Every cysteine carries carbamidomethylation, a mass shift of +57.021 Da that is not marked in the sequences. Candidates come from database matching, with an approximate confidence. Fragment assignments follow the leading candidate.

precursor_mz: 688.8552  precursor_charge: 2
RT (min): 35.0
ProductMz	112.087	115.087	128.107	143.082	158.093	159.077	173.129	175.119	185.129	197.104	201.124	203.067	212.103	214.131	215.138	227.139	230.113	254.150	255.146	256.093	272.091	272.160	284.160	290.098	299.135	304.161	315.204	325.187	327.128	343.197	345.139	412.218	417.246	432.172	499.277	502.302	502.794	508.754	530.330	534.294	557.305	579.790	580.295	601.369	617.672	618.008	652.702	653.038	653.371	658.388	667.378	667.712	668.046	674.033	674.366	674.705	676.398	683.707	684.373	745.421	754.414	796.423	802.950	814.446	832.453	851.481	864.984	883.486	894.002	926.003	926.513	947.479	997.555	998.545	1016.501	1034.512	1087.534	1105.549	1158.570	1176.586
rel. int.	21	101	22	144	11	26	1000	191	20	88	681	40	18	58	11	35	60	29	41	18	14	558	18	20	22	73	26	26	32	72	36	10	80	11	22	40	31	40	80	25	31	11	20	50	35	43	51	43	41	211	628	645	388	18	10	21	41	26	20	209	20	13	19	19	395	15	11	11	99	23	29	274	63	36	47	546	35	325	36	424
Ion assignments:
- 173.129: a(2)
- 201.124: b(2)
- 272.160: b(3)
- 1034.512: y(10)
- 1176.586: y(12)
- 832.453: y(8)
- 1105.549: y(11)
- 947.479: y(9)
- 658.388: y(6)
- 745.421: y(7)
- 175.119: y(1)
- 143.082: internal AA
- 115.087: internal AA-CO
- 530.330: y(4)
- 417.246: y(3)
- 304.161: y(2)
- 343.197: b(4)
- 230.113: internal AAS
- 601.369: y(5)
- 1016.501: y(10)-H2O
- 508.754: y(10)-H2O(2+)
- 203.067: internal SD
- 345.139: internal AASD
- 1158.570: y(12)-H2O
- 1087.534: y(11)-H2O
- 254.150: b(3)-H2O
- 159.077: internal AS
- 325.187: b(4)-H2O
- 315.204: a(4)
- 112.087: R-NH3 immonium
- 185.129: internal IA
- 290.098: internal SDS
- 814.446: y(8)-H2O
- 212.103: internal AAS-H2O
- 579.790: y(12)-H2O(2+)
- 158.093: y(1)-NH3
- 412.218: b(5)-H2O
ID: SIAASDSSGALLER 99%
PTMs: none
Bonds covered: 12 of 13
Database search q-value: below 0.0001
Protein's organism: Frankia alni

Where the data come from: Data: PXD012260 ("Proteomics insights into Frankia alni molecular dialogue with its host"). Sample species: Frankia alni ACN14a. The sample: strain: ACN14a. Digest: trypsin. Data acquired on Q Exactive.